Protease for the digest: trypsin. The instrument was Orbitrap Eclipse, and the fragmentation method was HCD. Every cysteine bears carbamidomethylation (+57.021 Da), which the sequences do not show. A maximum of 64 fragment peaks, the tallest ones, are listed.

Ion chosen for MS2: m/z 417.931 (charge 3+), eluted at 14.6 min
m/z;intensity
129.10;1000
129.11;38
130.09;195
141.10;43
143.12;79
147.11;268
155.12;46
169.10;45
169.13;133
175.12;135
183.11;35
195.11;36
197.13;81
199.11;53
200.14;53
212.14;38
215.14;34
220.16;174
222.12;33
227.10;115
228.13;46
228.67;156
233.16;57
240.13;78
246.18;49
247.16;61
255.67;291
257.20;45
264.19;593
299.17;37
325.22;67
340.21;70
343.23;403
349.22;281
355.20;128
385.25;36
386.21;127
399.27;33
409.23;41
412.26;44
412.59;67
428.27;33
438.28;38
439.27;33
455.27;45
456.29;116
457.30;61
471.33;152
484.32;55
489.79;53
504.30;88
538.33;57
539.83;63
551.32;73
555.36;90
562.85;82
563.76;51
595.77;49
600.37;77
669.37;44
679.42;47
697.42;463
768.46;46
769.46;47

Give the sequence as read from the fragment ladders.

Since the precursor at m/z 417.931 has charge 3+, its neutral mass is 1250.771 Da.

y series, C-terminal residue first, counted from water plus a proton (19.018):
y1 147.11: +128.09 = K
y2 246.18: +99.07 = V
y3 343.23: +97.05 = P
y4 471.33: +128.10 = K
y5 600.37: +129.04 = E
y6 697.42: +97.05 = P
y7 768.46: +71.04 = A
Taking the last y ion from MH+ leaves 483.32 = a gap, not read here

Starting from a proton (1.007), the b series reads from the N-terminus:
b2 257.20: +256.19 = tentatively K + K
b4 484.32: +227.12 = a gap (could be A + R, or L/I + N, or Q + V, in either order)
b5 555.36: +71.04 = A

That gives <gap 256.19><gap 227.12>APEKPVK; these steps do not settle the rest.

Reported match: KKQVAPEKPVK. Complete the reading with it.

KK accounts for the 256.19 gap (calc. 256.190).
QV accounts for the 227.12 gap (calc. 227.127).
Whole peptide: calculated 1250.771 Da, measured 1250.771.

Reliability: almost certain
Peak identities: 129.10: b2(2+) | 130.09: y1-17 | 141.10: int(AP-28) | 147.11: y1 | 169.10: int(AP) | 169.13: int(PV-28) | 197.13: int(PV) | 199.11: int(PE-28) | 200.14: int(QV-28) | 227.10: int(PE) | 228.13: int(QV) | 246.18: y2 | 257.20: b2 | 299.17: int(QVA) | 325.22: y3-18 | 340.21: y6-18(2+) | 343.23: y3 | 349.22: y6(2+) | 355.20: int(PEK) | 471.33: y4 | 484.32: b4 | 538.33: b5-17 | 551.32: int(PEKPV) | 555.36: b5 | 600.37: y5 | 697.42: y6 | 768.46: y7